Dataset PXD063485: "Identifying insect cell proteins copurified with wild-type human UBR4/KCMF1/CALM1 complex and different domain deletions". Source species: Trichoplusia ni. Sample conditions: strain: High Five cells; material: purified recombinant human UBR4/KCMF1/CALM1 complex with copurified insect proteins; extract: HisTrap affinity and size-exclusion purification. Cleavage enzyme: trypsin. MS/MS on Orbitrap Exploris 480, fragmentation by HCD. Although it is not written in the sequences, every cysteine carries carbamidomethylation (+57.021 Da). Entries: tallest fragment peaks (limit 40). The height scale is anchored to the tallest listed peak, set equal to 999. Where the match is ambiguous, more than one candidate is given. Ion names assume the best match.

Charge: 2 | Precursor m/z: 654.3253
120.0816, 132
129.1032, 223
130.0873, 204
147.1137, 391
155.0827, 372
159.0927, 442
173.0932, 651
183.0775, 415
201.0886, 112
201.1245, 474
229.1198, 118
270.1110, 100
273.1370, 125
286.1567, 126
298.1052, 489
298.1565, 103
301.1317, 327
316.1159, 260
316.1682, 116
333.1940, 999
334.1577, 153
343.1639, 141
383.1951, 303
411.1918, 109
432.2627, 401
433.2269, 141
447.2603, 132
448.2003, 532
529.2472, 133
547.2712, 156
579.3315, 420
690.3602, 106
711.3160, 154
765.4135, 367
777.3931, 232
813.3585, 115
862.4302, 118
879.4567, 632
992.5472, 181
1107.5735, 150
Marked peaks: y1 at 147.1137; y2 at 333.1940; y3 at 432.2627; y4 at 579.3315; y5 at 765.4135; y6 at 879.4567; y7 at 992.5472; y8 at 1107.5735; b2 at 201.0886; b3 at 316.1159; y1-H2O at 129.1032; y1-NH3 at 130.0873; y2-NH3 at 316.1682; y6-NH3 at 862.4302; b2-H2O at 183.0775; b3-H2O at 298.1052; b4-H2O at 411.1918; b6-H2O at 711.3160; a2 at 173.0932; internal DI-CO at 201.1245; internal DI at 229.1198; internal NW-CO at 273.1370; internal VW at 286.1567; internal NW at 301.1317; internal WF at 334.1577; internal DIN at 343.1639; internal WFV at 433.2269; internal NWF at 448.2003; internal DINW at 529.2472; internal NWFV at 547.2712; imm. F at 120.0816; imm. W at 159.0927
Proposed sequence: EADINWFVWK [almost certain, 99%]
Molecular formula: C64H86N14O16
Calculated mass: 1306.6346 Da
Precursor mass error: +1.1 ppm
Matched intensity: 87%
Backbone bonds with an ion: 8 of 9
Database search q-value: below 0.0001
Species: Trichoplusia ni
Order not shown by the fragments: E1-A2